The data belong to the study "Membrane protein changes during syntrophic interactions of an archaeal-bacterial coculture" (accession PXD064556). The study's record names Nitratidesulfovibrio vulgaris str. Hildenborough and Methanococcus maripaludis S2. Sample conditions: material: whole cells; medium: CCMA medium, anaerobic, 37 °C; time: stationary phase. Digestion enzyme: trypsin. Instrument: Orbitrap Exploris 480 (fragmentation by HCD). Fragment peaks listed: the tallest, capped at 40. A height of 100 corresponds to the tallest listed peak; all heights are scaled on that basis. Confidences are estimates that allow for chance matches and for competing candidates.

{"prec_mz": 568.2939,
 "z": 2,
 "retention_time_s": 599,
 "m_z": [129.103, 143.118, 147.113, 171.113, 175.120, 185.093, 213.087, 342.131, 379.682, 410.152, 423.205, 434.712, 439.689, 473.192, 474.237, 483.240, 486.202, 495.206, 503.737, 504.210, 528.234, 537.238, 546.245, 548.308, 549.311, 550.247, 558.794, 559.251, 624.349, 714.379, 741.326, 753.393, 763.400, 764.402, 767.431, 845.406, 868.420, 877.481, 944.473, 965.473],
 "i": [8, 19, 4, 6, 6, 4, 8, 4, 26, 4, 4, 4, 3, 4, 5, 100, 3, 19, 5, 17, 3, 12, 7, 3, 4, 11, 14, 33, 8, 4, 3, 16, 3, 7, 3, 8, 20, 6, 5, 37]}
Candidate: AVPDESAYKR
Estimated confidence: almost certain, 99%
Chemical formula: C49H78N14O17 | Calculated monoisotopic mass: 1134.5669 Da | Precursor error: +5.6 ppm | Intensity explained: 51% | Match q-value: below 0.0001 | Precursor neutral mass: 1134.573 Da
Assigned peaks:
a2+: 143.118
b2+: 171.113
y1+: 175.120
internal PD-CO: 185.093
internal PD: 213.087
internal PDE: 342.131
y7++: 434.712
y8-H2O++: 474.237
y8++: 483.240
y5+: 624.349
y6+: 753.393
y7+: 868.420
y8+: 965.473